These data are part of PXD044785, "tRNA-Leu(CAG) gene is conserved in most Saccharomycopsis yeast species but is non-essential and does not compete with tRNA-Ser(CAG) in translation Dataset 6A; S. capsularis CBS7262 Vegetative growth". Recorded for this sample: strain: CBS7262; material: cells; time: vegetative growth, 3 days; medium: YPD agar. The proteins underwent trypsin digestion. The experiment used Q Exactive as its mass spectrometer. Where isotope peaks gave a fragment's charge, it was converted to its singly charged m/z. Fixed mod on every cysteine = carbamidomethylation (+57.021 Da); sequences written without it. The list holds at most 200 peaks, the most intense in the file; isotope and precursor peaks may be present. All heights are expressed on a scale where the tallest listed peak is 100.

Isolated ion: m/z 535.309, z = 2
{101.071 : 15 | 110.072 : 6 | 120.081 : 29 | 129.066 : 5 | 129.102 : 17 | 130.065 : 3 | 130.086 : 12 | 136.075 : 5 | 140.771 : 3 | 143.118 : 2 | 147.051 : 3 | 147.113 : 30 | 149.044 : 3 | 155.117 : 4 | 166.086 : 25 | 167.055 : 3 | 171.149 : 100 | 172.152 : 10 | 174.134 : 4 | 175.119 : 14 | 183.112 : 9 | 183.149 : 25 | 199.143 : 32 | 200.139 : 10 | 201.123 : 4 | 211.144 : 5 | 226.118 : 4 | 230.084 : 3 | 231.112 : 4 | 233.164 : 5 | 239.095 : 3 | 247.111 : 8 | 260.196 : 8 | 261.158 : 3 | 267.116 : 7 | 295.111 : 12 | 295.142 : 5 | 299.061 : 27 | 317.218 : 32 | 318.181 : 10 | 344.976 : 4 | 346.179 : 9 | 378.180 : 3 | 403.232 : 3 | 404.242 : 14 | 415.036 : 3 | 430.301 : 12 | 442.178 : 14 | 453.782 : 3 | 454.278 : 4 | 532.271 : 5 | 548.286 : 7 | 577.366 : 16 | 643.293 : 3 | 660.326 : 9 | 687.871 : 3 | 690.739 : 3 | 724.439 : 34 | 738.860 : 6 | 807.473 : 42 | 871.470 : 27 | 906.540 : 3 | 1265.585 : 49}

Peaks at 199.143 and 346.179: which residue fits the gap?
The match is methionine (M) with oxidation: gap 147.036, residue mass 147.035.

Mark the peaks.
y1: 147.11
y2: 260.20
y3: 317.22
y4: 430.30
y5: 577.37
y6: 724.44
y7: 871.47
b2: 199.14
b3: 346.18
y1-18: 129.10
y1-17: 130.09
y7-64: 807.47
y8-64: 906.54
a2: 171.15
a3: 318.18
FL-28 internal: 233.16
VM(ox) internal: 247.11
FL internal: 261.16
M(ox)F-28 internal: 267.12
M(ox)F internal: 295.11
FF internal: 295.14
M(ox)FF internal: 442.18
imm. F: 120.08
a2 iso1: 172.15

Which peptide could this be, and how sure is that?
{"VVM(ox)FFLGLK": "near certain, 99%"}